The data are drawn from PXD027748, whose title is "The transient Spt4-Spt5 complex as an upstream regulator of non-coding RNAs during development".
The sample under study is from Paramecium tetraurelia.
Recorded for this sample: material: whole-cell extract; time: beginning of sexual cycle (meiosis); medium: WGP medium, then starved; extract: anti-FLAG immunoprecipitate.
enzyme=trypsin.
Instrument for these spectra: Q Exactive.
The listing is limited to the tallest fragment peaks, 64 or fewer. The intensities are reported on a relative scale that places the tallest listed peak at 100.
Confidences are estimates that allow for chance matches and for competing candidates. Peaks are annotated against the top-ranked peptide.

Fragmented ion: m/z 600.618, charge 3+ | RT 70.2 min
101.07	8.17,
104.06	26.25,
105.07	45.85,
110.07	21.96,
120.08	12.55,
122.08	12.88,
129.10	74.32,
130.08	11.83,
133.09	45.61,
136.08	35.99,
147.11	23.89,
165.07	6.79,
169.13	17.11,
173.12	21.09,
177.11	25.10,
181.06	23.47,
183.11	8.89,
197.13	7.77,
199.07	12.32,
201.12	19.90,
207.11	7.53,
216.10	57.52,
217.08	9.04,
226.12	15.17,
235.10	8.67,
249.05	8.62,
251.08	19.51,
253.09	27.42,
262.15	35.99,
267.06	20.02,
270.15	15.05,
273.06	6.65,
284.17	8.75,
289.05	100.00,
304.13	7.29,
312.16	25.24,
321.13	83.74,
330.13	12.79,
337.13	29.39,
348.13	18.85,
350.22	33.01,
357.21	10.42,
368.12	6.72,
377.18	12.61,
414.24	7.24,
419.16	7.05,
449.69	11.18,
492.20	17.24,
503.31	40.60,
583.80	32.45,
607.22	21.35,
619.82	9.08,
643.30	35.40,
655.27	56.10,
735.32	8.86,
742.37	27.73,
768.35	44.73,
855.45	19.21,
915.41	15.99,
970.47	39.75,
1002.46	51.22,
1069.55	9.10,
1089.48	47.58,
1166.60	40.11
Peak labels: 284.17 -> y2 +HK | 643.30 -> y5 +CQQ | 742.37 -> y6 +V | 855.45 -> y7 +L | 970.47 -> y8 +D | 1069.55 -> y9 +V | 1166.60 -> y10 +P | 583.80 -> y10^2 | 216.10 -> b2 +SQ | 129.10 -> y1-H2O | 199.07 -> b2-NH3 | 312.16 -> PVD internal | 419.16 -> MTDA internal | 101.07 -> immonium Q | 104.06 -> immonium M | 110.07 -> immonium H
Sequence: SQMTDAPVDLVCQQHK, 0.99
Modified residues: none | Calculated mass: 1798.8342 Da | Backbone bonds with an ion: 8 of 15 | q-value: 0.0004